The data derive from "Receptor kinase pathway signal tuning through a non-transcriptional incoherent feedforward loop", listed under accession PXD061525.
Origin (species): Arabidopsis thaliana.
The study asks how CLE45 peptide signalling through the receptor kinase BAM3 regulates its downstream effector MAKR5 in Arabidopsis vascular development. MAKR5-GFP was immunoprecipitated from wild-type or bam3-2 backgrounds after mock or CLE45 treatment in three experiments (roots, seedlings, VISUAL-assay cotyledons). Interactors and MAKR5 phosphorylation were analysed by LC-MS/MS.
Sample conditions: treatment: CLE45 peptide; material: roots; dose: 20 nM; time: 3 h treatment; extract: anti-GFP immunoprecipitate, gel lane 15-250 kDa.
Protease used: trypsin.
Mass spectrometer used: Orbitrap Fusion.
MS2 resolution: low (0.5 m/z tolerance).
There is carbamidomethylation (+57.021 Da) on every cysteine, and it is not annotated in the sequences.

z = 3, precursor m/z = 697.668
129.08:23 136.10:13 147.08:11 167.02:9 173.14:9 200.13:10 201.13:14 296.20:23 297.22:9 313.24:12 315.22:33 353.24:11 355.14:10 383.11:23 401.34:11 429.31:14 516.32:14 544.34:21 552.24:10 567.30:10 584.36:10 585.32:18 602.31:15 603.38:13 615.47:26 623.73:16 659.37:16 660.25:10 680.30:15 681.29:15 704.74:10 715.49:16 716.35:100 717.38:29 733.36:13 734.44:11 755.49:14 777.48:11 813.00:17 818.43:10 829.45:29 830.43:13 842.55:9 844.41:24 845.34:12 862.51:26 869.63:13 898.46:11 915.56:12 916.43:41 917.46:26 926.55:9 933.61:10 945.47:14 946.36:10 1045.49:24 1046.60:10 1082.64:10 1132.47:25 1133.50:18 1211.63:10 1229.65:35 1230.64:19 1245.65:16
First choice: QALGYSLEPSESLGDDNPAK (prob. 99%)
Formula: C89H139N23O35
Calculated mass: 2089.9804 Da
Explained intensity: 64%
Backbone bonds with an ion: 14 of 19
Peak labels:
136.10,Y immonium
147.08,y1
200.13,b2
201.13,y2-NH3
296.20,b3-NH3
313.24,b3
315.22,y3
353.24,b4-NH3
429.31,y4
516.32,b5-NH3
544.34,y5
602.31,b6-H2O
615.47,y12++
659.37,y6
680.30,y13++
716.35,y7
717.38,y7 13C
733.36,b7
829.45,y8
830.43,y8 13C
844.41,b8-H2O
845.34,b8-H2O 13C
862.51,b8
898.46,y9-H2O
916.43,y9
917.46,y9 13C
1045.49,y10
1132.47,y11
1133.50,y11 13C
1211.63,y12-H2O
1229.65,y12
1230.64,y12 13C